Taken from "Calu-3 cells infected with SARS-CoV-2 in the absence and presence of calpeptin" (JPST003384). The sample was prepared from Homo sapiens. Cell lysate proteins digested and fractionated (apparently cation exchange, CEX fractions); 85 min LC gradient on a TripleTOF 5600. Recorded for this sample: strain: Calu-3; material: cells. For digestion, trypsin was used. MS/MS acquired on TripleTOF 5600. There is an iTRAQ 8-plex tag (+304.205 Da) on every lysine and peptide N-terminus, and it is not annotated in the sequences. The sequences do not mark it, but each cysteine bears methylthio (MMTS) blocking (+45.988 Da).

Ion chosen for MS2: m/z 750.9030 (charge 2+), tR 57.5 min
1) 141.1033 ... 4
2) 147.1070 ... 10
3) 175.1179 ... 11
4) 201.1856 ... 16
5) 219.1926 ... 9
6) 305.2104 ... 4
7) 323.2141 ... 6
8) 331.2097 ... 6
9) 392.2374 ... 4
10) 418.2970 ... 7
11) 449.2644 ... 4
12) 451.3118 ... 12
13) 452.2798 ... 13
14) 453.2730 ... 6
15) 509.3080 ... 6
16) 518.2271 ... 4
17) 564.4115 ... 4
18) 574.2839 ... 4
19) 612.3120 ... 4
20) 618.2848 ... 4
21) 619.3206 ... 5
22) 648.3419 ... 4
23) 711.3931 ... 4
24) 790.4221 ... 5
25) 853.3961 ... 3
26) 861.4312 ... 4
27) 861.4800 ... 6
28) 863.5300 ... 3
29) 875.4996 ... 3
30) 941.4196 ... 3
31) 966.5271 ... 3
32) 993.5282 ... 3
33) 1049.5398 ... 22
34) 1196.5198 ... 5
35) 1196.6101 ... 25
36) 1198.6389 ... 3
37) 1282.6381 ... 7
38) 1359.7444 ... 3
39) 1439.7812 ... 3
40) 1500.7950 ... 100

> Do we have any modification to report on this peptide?
No modification to report.

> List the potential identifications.
FGMAAALAGTMR, probability 0.99

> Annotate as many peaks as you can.
175.12 y1; 305.21 tag ion; 452.28 b1; 509.31 b2; 648.34 y6; 711.39 b4; 790.42 y8; 966.53 b7; 1049.54 y11; 1500.80 parent

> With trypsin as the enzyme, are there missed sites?
None.